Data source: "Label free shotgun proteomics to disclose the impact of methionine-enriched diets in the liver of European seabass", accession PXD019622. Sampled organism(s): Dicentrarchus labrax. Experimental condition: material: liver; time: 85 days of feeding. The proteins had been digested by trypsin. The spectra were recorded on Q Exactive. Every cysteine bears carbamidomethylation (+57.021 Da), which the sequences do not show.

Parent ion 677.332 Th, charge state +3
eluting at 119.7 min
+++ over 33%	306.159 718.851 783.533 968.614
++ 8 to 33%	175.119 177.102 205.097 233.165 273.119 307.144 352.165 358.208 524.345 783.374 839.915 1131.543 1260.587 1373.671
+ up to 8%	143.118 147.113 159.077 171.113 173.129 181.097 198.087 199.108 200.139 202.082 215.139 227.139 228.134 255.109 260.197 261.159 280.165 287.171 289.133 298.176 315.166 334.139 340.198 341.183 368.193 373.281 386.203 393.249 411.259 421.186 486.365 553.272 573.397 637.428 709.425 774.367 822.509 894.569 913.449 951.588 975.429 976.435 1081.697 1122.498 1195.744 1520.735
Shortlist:
1. GFFIEPTVFSNVRDDMR (confidence 0.90)
Mods: none; Calculated monoisotopic mass: 2028.9727 Da; Explained intensity: 48%; Backbone bonds with an ion: 7 of 16; Precursor neutral mass: 2028.974 Da
Explained peaks:
ion	m/z
y2	306.159
y12++	718.851
a2	177.102
b3	352.165
y13++	783.374
internal FI-CO	233.165
b2	205.097
y14++	839.915
y1	175.119
y3	421.186
y15++	913.449
y8-NH3 isotope	976.435
internal FI	261.159
internal PTV	298.176
internal PTV-H2O	280.165
internal PT-CO	171.113
internal SN	202.082
y8-NH3	975.429
internal PT-H2O	181.097
y9-NH3	1122.498
internal PT	199.108
y2-NH3	289.133